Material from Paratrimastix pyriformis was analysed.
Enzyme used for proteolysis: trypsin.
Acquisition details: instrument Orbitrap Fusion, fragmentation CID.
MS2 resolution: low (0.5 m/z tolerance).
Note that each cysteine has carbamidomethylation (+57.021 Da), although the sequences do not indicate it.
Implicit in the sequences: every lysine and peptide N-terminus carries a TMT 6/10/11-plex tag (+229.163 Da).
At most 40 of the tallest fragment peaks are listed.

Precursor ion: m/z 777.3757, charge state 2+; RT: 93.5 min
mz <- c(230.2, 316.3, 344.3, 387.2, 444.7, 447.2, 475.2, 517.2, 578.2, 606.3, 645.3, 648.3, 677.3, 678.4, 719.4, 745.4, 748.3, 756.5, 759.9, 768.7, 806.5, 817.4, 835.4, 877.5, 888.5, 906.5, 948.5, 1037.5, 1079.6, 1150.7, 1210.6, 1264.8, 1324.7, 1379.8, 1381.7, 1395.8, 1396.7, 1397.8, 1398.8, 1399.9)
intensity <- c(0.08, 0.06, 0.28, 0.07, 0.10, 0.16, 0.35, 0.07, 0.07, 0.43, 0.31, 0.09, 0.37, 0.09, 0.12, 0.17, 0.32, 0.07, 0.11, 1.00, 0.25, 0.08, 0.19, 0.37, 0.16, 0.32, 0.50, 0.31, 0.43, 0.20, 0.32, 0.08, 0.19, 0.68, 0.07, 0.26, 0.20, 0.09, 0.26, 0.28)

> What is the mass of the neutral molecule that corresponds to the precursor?
It is 1552.737 Da, since (m/z − 1.00728) × 2 gives that value.

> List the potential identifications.
NMMAASAMLNDR
ID confidence: secure

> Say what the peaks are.
316.3 [a1], 344.3 [b1], 387.2 [y3-NH3], 447.2 [a2], 475.2 [b2], 517.2 [y4], 578.2 [a3], 606.3 [b3], 648.3 [y5], 677.3 [b4], 678.4 [b4 M+1], 719.4 [y6], 748.3 [b5], 768.7 [prec-H2O^2], 806.5 [y7], 817.4 [b6-H2O], 835.4 [b6], 877.5 [y8], 888.5 [b7-H2O], 906.5 [b7], 948.5 [y9], 1037.5 [b8], 1079.6 [y10], 1150.7 [b9], 1210.6 [y11], 1264.8 [b10], 1379.8 [b11]

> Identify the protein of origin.
Long chain acyl-CoA synthetase 7 (PAPYR_3530, A0ABQ8UMS4), residues 241 to 252.

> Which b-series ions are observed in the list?
b1, b2, b3, b4, b5, b6, b7, b8, b9, b10 and b11.

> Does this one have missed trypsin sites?
It has none.

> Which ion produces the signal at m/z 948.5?
m/z 948.5 is labelled y9, which refers to the last 9 residues (AASAMLNDR), charge 1+.